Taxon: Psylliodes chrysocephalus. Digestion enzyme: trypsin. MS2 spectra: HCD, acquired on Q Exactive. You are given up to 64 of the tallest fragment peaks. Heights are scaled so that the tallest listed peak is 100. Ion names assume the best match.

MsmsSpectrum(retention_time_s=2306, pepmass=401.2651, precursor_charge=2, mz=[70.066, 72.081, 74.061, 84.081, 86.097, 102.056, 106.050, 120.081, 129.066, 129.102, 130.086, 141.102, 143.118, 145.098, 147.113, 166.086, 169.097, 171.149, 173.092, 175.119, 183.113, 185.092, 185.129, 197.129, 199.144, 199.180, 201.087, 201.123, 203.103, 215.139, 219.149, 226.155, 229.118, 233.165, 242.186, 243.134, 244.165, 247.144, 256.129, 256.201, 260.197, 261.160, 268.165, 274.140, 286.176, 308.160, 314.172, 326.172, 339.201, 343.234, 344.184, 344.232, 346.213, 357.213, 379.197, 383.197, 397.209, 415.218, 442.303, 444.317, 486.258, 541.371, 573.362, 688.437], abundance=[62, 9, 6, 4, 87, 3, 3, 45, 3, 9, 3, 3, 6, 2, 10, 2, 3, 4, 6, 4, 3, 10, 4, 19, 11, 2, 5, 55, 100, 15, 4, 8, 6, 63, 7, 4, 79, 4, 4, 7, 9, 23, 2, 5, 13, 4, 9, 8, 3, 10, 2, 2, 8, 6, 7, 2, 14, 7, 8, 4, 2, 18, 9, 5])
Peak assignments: 147.113 [y1] | 244.165 [y2] | 343.234 [y3] | 442.303 [y4] | 541.371 [y5] | 688.437 [y6] | 261.160 [b2] | 129.102 [y1-18] | 130.086 [y1-17] | 226.155 [y2-18] | 233.165 [a2] | 171.149 [int VV-28] | 197.129 [int VP] | 199.144 [int VV] | 219.149 [int FV-28] | 247.144 [int FV] | 346.213 [int FVV] | 70.066 [imm P] | 72.081 [imm V] | 84.081 [imm K-17] | 86.097 [imm L/I] | 120.081 [imm F]
Possible peptides:
* LFVVVPK - 0.99
Chemical formula: C41H68N8O8; Theoretical neutral mass: 800.5160 Da; Precursor mass error: -0.5 ppm; Matched intensity: 57%; Source protein: RRM domain-containing protein (PSYICH_LOCUS6091, A0A9P0CS20); Position in protein: 112-118; Taxon: Psylliodes chrysocephalus; Precursor neutral mass: 800.516 Da; Residues whose order the peaks leave open: none